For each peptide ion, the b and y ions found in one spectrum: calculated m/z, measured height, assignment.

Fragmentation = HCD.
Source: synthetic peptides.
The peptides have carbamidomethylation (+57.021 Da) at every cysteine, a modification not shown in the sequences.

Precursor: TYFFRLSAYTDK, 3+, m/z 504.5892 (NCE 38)
147.1128	100	y1
262.1397	97	y2
265.1183	35	b2
363.1874	51	y3
477.2562	4	y8++
493.7584	2	b8++
526.2507	11	y4
550.7904	29	y9++
597.2878	8	y5
624.3246	91	y10++
684.3199	8	y6
705.8563	11	y11++
715.3562	2	b5
797.4039	8	y7
915.4723	1	b7
953.5051	3	y8
986.5094	12	b8
1100.5735	3	y9
1149.5728	2	b9

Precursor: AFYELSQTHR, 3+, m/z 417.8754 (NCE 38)
156.5926	2	y2++
175.1190	100	y1
207.1164	1	y3++
219.1128	28	b2
271.1457	2	y4++
312.1779	35	y2
314.6617	13	y5++
371.2037	6	y6++
382.1761	2	b3
413.2256	50	y3
435.7250	1	y7++
541.2841	27	y4
628.3162	95	y5
741.4002	61	y6
870.4428	27	y7
1033.5061	2	y8

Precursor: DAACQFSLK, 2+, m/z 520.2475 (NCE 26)
147.1128	16	y1
187.0713	84	b2
258.1085	26	b3
260.1969	8	y2
347.2289	22	y3
391.6969	25	y6++
418.1391	5	b4
427.2155	50	y7++
462.7340	7	y8++
494.2973	24	y4
546.1977	2	b5
622.3559	46	y5
693.2661	3	b6
780.2981	1	b7
782.3865	94	y6
853.4236	100	y7

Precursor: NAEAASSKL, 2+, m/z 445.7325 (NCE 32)
132.1019	15	y1
186.0873	100	b2
260.1969	76	y2
315.1299	46	b3
347.2289	46	y3
386.1670	8	b4
434.2609	69	y4
505.2980	66	y5
576.3351	93	y6
705.3777	85	y7
776.4149	18	y8

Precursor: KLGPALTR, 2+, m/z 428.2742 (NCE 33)
175.1190	8	y1
242.1863	5	b2
276.1666	3	y2
279.1739	4	y5++
299.2078	2	b3
389.2507	2	y3
460.2878	4	y4
557.3406	16	y5
614.3621	100	y6
727.4461	56	y7

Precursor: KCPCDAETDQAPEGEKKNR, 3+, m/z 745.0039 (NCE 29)
175.1190	4	y1
289.1329	25	b2
289.1619	4	y2
366.2116	6	y6++
479.2592	42	y8++
481.6890	4	b8++
514.7778	10	y9++
539.2025	6	b9++
545.3518	4	y4
578.8071	6	y10++
638.7502	8	b11++
661.2432	4	b5
731.4158	6	y6
732.2803	6	b6
751.3657	6	y13++
786.8843	8	y14++
861.3229	6	b7
924.4130	4	y16++
957.5112	56	y8
972.9249	100	b17++
1028.5483	8	y9
1052.9547	17	y18++
1077.3976	8	b9
1156.6069	6	y10
1276.4933	4	b11

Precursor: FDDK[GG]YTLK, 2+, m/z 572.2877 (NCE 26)
147.1128	33	y1
260.1969	18	y2
263.1026	46	b2
361.2445	28	y3
378.1296	13	b3
383.7265	3	y5++
441.2400	15	y6++
498.7535	20	y7++
524.3079	37	y4
620.2675	11	b4
766.4457	24	y5
783.3308	11	b5
881.4727	100	y6
884.3785	14	b6
996.4996	88	y7

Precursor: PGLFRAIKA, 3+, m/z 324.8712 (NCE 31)
155.0815	79	b2
218.1499	92	y2
268.1656	24	b3
286.1712	61	b5++
321.6897	81	b6++
353.2239	21	y6++
378.2318	28	b7++
409.7660	22	y7++
438.2767	60	y8++
642.3722	64	b6
705.4406	100	y6
755.4563	16	b7

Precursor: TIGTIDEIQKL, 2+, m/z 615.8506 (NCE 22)
132.1019	3	y1
215.1390	42	b2
260.1969	13	y2
272.1605	5	b3
373.2082	6	b4
388.2554	4	y3
486.2922	3	b5
501.3395	3	y4
508.7848	4	y9++
550.3033	8	b10++
565.3268	3	y10++
601.3192	2	b6
630.3821	3	y5
730.3618	3	b7
745.4091	13	y6
843.4458	3	b8
858.4931	11	y7
959.5408	6	y8
971.5044	8	b9
1016.5623	100	y9
1099.5994	3	b10

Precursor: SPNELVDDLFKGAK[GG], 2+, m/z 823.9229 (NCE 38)
185.0921	47	b2
261.1557	77	y1
299.1350	21	b3
332.1928	25	y2
389.2143	41	y3
428.1776	100	b4
517.3093	91	y4
541.2617	28	b5
640.3301	7	b6
658.3301	10	b12++
664.3777	42	y5
777.4617	18	y6
892.4887	20	y7
1007.5156	34	y8
1106.5841	31	y9
1219.6681	15	y10
1348.7107	7	y11

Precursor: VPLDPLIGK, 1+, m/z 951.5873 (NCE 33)
147.1128	2	y1
197.1284	5	b2
204.1343	7	y2
310.2125	5	b3
317.2183	21	y3
425.2395	31	b4
430.3024	4	y4
522.2922	8	b5
527.3552	100	y5
635.3763	33	b6
642.3821	10	y6
748.4603	21	b7
755.4662	3	y7
805.4818	4	b8
852.5189	13	y8

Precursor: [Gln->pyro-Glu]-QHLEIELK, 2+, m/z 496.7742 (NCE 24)
147.1128	26	y1
249.0982	100	b2
260.1969	68	y2
362.1823	52	b3
389.2395	35	y3
441.2582	4	y7++
491.2249	59	b4
502.3235	43	y4
604.3090	29	b5
631.3661	55	y5
733.3515	44	b6
744.4502	48	y6
846.4356	8	b7

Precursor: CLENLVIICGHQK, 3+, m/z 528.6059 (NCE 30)
147.1128	42	y1
274.1220	15	b2
275.1714	7	y2
315.1448	5	y5++
371.6869	14	y6++
403.1646	7	b3
412.2303	5	y3
428.2289	19	y7++
469.2518	25	y4
517.2075	31	b4
591.3266	7	y10++
629.2824	80	y5
630.2916	86	b5
655.8479	19	y11++
729.3600	31	b6
742.3665	100	y6
842.4440	7	b7
855.4506	98	y7
954.5189	8	y8
955.5281	7	b8

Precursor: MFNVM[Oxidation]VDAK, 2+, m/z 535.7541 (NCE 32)
147.1128	17	y1
218.1499	49	y2
279.1162	49	b2
290.1440	7	y5++
333.1768	24	y3
393.1591	27	b3
432.2453	22	y4
470.2339	7	y8++
492.2275	5	b4
579.2807	41	y5
678.3491	34	y6
792.3920	100	y7
939.4604	37	y8